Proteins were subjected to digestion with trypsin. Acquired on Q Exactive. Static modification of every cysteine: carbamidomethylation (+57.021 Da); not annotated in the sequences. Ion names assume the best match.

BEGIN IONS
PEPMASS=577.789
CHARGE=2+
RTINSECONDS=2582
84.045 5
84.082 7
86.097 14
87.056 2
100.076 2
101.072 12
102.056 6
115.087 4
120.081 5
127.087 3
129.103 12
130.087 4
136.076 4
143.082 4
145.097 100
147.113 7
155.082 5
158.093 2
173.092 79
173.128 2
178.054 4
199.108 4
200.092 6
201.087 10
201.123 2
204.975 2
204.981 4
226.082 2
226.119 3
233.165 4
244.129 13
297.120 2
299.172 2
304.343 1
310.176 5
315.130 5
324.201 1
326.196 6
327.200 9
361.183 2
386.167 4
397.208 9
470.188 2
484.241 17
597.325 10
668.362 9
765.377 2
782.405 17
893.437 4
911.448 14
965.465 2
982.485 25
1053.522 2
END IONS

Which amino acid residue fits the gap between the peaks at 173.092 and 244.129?
Gap of 71.037 observed, consistent with residue mass 71.037 for alanine (A).

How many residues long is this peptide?
Peptide length = 11 residues.

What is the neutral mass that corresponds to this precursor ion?
Take the m/z, subtract 1.00728, multiply what remains by 2, and you get 1153.563 Da.

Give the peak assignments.
84.045 (imm. E-H2O), 84.082 (imm. K-NH3), 86.097 (imm. L/I), 87.056 (imm. N), 102.056 (imm. E), 115.087 (int. AA-CO), 129.103 (y1-H2O), 130.087 (y1-NH3), 136.076 (imm. Y), 143.082 (int. AA), 145.097 (a2), 147.113 (y1), 155.082 (b2-H2O), 173.092 (b2), 173.128 (int. LS-CO), 201.087 (int. AE), 201.123 (int. LS), 226.119 (b3-H2O), 244.129 (b3), 297.120 (int. AEN-H2O), 299.172 (int. NAL), 310.176 (y2), 315.130 (int. AEN), 386.167 (int. AAEN), 397.208 (y3), 470.188 (b5-NH3), 484.241 (y4), 597.325 (y5), 668.362 (y6), 765.377 (y7-NH3), 782.405 (y7), 893.437 (y8-H2O), 911.448 (y8), 965.465 (y9-NH3), 982.485 (y9), 1053.522 (y10)

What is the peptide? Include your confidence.
#1 TAAENALSSYK [very high]

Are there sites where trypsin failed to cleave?
Missed sites: 0.